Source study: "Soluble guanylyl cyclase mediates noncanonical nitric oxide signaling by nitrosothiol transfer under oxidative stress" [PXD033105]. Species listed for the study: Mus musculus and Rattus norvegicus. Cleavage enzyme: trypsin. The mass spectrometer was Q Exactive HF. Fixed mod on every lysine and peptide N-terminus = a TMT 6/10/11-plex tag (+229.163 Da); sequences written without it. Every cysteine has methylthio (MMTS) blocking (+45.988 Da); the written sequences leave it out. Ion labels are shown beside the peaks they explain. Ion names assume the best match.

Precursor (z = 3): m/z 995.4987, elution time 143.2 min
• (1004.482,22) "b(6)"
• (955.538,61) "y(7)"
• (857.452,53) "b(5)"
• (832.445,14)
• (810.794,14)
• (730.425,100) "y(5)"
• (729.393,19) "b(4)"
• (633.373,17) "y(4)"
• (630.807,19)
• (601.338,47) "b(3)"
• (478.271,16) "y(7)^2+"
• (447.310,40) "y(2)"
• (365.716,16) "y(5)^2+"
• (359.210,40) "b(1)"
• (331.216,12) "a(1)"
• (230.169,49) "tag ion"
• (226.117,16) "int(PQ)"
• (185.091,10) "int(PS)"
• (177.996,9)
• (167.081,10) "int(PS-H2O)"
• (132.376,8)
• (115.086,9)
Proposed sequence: ELEQQM[Oxidation]QQILDDPSEPQPGEAK 90%
Modified residues: oxidation on M6
Formula: C121[13C]8H208N30[15N]2O46S
Calculated mass: 2983.4850 Da
Precursor error: -3.6 ppm
Cleavages seen: 9 of 21
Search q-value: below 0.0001
Protein match: Carnitine O-palmitoyltransferase 1, liver isoform (Cpt1a, P32198)
Position in protein: 358-379
Organism: Rattus norvegicus
Neutral mass: 2983.474 Da
Residues the ladder does not order: L2-E3, Q7-E15, P16-Q17, G19-E20, A21-K22